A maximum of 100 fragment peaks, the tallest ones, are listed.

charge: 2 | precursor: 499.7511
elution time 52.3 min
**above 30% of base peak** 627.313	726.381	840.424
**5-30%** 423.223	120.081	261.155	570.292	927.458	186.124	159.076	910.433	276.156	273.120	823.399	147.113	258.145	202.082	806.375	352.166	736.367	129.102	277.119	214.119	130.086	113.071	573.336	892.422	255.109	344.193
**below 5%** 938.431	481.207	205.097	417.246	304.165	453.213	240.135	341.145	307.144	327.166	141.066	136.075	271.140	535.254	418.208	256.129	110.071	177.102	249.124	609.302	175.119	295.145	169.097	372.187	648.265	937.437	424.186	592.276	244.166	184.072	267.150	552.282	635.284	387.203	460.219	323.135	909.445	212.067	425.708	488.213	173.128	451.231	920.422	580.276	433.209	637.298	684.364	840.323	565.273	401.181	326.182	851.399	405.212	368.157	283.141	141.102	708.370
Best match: ASNVGFFEK, probability 99%
Mods: none; Calculated monoisotopic mass: 997.4869 Da; Error: +0.8 ppm; Explained intensity: 79%; Cleavages seen: 8 of 8; Neutral mass: 997.488 Da; Stretches of unproven order: none
Fragment annotation: y5 627.313, y6 726.381, y7 840.424, y3 423.223, imm(F) 120.081, y4 570.292, y8 927.458, NV-CO internal 186.124, b2 159.076, y8-NH3 910.433, y2 276.156, b3 273.120, y7-NH3 823.399, y1 147.113, y2-H2O 258.145, SN internal 202.082, GFF internal 352.166, y1-H2O 129.102, FE internal 277.119, NV internal 214.119, y1-NH3 130.086, b3-H2O 255.109, a4 344.193, GFFE internal 481.207, GF internal 205.097, VGF internal 304.165, b2-H2O 141.066, NVG internal 271.140, NVGF internal 418.208, GF-CO internal 177.102, FE-CO internal 249.124, y5-H2O 609.302, FF internal 295.145, b4 372.187, FFE internal 424.186, SN-H2O internal 184.072, FF-CO internal 267.150, y4-H2O 552.282, y8-H2O 909.445, VGFF internal 451.231, y3-H2O 405.212, y6-H2O 708.370

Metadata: The protease used was trypsin. Instrument | Orbitrap Exploris 480.